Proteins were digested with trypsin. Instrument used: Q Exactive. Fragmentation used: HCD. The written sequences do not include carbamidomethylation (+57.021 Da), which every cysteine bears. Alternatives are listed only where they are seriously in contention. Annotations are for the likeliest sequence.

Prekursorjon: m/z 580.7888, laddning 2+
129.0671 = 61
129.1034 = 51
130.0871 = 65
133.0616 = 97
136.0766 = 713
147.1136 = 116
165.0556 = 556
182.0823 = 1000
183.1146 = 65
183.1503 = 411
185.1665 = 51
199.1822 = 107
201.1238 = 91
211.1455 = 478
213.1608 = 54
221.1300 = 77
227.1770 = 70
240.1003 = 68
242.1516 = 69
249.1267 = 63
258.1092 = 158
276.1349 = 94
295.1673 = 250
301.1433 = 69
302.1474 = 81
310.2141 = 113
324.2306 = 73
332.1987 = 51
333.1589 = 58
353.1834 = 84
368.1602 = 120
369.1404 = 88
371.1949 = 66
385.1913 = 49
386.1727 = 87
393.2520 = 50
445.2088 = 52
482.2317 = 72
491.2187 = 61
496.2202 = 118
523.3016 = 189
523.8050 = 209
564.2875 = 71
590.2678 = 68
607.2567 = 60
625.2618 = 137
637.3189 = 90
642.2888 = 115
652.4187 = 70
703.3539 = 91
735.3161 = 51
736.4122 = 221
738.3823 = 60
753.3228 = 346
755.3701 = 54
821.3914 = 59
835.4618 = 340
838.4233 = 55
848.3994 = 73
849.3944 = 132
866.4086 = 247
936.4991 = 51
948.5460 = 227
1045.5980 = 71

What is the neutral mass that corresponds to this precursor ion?
Computed: 1159.563 Da. Method: (m/z − 1.00728) × 2.

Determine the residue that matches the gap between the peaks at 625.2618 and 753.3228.
The gap equals 128.0610 and corresponds to glutamine (Q), which has a residue mass of 128.0586.

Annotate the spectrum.
182.0823 → y1
295.1673 → y2
368.1602 → b3
496.2202 → b4
625.2618 → b5
753.3228 → b6
866.4086 → b7
607.2567 → b5-H2O
735.3161 → b6-H2O
848.3994 → b7-H2O
849.3944 → b7-NH3
333.1589 → internal GFQ
353.1834 → internal EQL-H2O
371.1949 → internal EQL
136.0766 → immonium Y

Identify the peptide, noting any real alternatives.
1) YGFQEQLLY (confidence 99%)

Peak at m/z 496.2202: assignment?
The peak at m/z 496.2202 is b4: the first 4 residues (YGFQ), charge 1+.